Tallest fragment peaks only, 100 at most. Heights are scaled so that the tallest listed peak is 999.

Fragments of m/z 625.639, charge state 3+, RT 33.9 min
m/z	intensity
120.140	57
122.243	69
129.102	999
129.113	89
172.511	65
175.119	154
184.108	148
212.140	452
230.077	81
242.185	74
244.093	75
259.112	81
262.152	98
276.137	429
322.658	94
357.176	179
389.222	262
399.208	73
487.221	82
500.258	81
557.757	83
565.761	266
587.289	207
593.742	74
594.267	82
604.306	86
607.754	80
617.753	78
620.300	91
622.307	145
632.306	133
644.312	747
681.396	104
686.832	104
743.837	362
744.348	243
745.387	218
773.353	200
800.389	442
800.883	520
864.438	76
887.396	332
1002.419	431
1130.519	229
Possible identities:
  M(ox)KLNEIKDNEGSTHSR [99%]
Chemical formula: C75H127N25O29S | Explained intensity: 76% | Precursor neutral mass: 1873.895 Da | Residues the ladder does not order: none
Identified fragments: imm R at 129.11 | y1 at 175.12 | b2-CH4SO at 212.14 | internal DN at 230.08 | internal KL at 242.19 | internal NE at 244.09 | b2-NH3 at 259.11 | y2 at 262.15 | b2 at 276.14 | y6^2 at 322.66 | internal LNE at 357.18 | b3 at 389.22 | y3 at 399.21 | y4 at 500.26 | y10^2 at 565.76 | y5 at 587.29 | precursor-CH4SO^3 at 604.31 | y11^2 at 622.31 | b5 at 632.31 | y6 at 644.31 | b6-CH4SO at 681.40 | y12^2 at 686.83 | y13^2 at 743.84 | b6 at 745.39 | y7 at 773.35 | y14^2 at 800.39 | y14^2 iso1 at 800.88 | y15^2 at 864.44 | y8 at 887.40 | y9 at 1002.42 | y10 at 1130.52

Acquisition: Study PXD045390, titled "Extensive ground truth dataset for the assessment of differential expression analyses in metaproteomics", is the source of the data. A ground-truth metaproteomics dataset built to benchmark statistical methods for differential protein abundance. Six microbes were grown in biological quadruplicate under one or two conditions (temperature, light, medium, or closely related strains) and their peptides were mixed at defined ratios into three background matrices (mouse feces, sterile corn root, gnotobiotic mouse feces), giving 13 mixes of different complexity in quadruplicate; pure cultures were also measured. The protein sample was treated with trypsin for digestion. The mass spectrometer used was Orbitrap Exploris 480, with HCD as the fragmentation method.